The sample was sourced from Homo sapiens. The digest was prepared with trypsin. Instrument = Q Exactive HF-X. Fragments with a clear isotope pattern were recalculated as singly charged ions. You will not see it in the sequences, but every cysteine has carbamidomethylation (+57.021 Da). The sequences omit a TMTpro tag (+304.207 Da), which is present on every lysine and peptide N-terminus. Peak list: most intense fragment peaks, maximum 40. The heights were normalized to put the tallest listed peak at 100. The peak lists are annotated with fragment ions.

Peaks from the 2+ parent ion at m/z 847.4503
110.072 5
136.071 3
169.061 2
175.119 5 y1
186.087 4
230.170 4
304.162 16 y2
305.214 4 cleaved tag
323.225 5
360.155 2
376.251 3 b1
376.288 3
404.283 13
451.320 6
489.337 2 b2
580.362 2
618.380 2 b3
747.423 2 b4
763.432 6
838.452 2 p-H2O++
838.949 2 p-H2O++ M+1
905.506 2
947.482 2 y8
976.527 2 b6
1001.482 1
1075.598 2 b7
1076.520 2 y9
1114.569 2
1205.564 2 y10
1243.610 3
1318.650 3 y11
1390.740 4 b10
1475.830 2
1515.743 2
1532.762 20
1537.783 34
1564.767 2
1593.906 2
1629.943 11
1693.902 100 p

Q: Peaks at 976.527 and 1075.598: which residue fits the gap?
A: The distance between the peaks is 99.071, which fits the residue mass of valine (V), 99.068.

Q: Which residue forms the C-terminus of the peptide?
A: Arginine (R)

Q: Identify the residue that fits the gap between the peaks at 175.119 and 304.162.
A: With a residue mass of 129.043, glutamate (E) matches the gap of 129.043.

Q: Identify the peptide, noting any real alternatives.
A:
- ALEETQVSLDER - 99%

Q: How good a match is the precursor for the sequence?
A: We calculate m/z 847.4500, so the error is +0.3 ppm.